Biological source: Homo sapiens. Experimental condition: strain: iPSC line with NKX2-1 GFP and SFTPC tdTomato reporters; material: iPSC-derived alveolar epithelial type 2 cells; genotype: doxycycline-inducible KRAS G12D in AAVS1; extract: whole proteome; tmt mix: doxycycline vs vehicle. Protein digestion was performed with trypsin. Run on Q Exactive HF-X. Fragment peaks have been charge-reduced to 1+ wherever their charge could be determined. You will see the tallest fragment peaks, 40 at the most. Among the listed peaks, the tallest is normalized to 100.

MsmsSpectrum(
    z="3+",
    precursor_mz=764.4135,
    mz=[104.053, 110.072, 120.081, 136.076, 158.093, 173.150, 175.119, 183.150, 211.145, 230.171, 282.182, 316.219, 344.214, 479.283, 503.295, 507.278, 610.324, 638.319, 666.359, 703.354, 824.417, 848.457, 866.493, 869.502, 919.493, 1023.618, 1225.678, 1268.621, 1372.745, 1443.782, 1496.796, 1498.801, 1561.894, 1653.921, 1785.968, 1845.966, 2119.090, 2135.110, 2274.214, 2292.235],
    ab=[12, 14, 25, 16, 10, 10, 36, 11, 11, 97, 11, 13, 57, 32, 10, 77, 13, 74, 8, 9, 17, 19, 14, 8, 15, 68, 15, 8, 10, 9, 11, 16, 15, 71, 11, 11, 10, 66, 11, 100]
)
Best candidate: [TMT6plex]-NYMPLAFSDK[TMT6plex]YGLGTR - very high, 99%
Calculated monoisotopic mass: 2290.2186 Da
Mass error: +0.0 ppm
Bond coverage: 11 of 15
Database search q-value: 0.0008
Measured neutral mass: 2290.219 Da
Order not fixed by the main ion series: P4-L5, S8-D9, L13-T15
Fragment assignments: imm M at 104.053, imm F at 120.081, imm Y at 136.076, y1-NH3 at 158.093, y1 at 175.119, PL-CO internal at 183.150, PL internal at 211.145, cleaved tag at 230.171, PLA internal at 282.182, a1 at 316.219, b1 at 344.214, a2 at 479.283, y5 at 503.295, b2 at 507.278, a3 at 610.324, b3 at 638.319, y6 at 666.359, b5 at 848.457, b6 at 919.493, y7 at 1023.618, y9 at 1225.678, b9 at 1268.621, y10 at 1372.745, y11 at 1443.782, y13 at 1653.921, b12 at 1845.966